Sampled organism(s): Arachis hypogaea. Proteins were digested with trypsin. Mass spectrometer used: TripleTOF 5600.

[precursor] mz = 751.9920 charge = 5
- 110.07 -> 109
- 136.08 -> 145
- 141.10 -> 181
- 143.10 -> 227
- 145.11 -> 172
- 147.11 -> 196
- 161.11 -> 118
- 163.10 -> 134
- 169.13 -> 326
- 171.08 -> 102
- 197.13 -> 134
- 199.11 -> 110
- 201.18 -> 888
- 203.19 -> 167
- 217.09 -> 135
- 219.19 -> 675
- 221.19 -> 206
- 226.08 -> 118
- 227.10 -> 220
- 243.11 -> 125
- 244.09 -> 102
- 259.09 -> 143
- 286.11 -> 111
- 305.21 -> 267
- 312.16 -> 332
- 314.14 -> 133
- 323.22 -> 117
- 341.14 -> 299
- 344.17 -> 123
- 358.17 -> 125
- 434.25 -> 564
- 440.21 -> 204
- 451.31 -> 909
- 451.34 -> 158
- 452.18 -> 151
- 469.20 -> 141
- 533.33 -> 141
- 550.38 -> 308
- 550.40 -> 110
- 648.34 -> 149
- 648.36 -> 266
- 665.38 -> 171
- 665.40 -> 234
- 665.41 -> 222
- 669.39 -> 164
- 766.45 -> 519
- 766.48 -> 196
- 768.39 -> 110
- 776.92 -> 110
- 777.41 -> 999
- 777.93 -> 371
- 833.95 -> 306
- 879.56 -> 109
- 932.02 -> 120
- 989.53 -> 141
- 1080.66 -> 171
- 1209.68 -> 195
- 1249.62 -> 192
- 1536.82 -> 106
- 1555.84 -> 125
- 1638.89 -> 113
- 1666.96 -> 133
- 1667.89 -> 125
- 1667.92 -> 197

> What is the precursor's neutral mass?
It is 3754.924 Da, since (m/z − 1.00728) × 5 gives that value.

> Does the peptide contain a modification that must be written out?
Yes, the peptide carries an iTRAQ 8-plex tag on the N-terminus, an iTRAQ 8-plex tag on K4 and an iTRAQ 8-plex tag on K25.

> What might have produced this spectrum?
[iTRAQ8plex]-EVDK[iTRAQ8plex]EQTDLPVDQSESPENQLTDVK[iTRAQ8plex], 99%

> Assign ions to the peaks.
305.21  intact tag
341.14  int(PEN)
434.25  b1
440.21  int(PVDQ)
451.31  y1
469.20  int(PENQ)
533.33  b2
550.38  y2
648.34  b3
665.38  y9-H2O++
665.41  y3
669.39  b6++
766.45  y4
777.41  b8++
833.95  b9++
879.56  y5
932.02  b11++
989.53  b12++
1080.66  b4
1209.68  b5
1536.82  b8-NH3

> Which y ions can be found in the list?
y1, y2, y3, y4 and y5.

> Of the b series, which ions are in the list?
b1, b2, b3, b4, b5, b6, b8, b9, b11 and b12.

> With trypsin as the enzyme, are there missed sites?
It contains 1, located after K4.

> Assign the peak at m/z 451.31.
At m/z 451.31 the ion is y1, which denotes the last residue (K), charge 1+.